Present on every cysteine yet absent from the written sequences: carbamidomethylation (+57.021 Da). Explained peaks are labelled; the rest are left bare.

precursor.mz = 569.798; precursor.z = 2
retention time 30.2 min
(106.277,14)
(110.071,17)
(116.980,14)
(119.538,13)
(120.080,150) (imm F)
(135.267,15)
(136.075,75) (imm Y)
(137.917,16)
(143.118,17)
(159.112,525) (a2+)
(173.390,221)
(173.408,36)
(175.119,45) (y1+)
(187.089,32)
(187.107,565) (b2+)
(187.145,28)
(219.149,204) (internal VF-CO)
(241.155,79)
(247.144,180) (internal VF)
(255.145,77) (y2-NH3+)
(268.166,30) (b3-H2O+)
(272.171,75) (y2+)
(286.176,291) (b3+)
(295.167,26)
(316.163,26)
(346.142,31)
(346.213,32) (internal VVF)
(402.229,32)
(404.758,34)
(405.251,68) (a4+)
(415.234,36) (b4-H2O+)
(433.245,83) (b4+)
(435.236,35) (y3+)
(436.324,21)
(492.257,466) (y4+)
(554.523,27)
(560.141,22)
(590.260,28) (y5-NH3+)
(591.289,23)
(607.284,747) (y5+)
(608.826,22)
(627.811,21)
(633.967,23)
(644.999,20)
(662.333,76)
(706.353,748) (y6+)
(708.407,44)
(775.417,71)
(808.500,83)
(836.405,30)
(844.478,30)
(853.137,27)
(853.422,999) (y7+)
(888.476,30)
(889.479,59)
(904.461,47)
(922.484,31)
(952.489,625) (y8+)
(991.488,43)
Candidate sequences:
1. SVVFVN[Deamidated]GYPR (near certain)
Mods: deamidation on N6 | Chemical formula: C53H79N13O15 | Monoisotopic mass: 1137.5819 Da | Bond coverage: 8 of 9 | Neutral mass: 1137.581 Da

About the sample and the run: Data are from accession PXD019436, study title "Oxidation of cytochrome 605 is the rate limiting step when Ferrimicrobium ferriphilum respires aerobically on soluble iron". The sample was obtained from Ferrimicrobium acidiphilum DSM 19497. Cleavage enzyme: trypsin. These are HCD spectra acquired on Orbitrap Fusion.